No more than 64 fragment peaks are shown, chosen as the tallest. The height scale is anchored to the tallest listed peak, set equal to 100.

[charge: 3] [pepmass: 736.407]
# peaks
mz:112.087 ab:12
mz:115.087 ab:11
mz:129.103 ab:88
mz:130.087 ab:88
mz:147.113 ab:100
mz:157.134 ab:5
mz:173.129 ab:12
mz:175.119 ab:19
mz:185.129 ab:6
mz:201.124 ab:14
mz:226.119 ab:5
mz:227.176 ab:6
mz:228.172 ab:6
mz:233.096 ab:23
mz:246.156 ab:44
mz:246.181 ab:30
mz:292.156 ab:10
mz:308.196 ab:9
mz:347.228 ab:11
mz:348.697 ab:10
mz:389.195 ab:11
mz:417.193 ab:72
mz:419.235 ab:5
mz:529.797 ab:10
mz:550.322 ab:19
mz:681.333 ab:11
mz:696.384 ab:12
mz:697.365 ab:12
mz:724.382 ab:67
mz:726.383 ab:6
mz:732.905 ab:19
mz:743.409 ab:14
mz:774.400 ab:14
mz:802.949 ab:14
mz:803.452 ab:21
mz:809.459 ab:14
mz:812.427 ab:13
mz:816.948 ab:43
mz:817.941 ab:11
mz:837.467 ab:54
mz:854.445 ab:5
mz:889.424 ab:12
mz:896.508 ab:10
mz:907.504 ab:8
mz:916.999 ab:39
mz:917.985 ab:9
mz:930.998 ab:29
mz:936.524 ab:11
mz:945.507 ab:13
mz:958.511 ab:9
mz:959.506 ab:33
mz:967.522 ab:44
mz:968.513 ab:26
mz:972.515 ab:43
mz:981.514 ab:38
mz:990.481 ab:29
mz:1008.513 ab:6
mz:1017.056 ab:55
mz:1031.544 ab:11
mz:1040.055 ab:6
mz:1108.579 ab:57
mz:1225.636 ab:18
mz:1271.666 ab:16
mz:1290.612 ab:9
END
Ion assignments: no ion series assigned
Peptide: none found
Observed mass: 2206.199 Da

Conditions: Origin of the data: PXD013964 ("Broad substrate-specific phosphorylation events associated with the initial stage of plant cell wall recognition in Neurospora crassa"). organism=Neurospora crassa. Experimental condition: strain: FGSC 2489; genotype: wild type; medium: Vogel's salts, pre-grown on 2% sucrose; treatment: D-galacturonic acid + L-rhamnose; dose: 1 mM each; time: 2 minute. Proteolytic enzyme: trypsin. These spectra were measured on Q Exactive.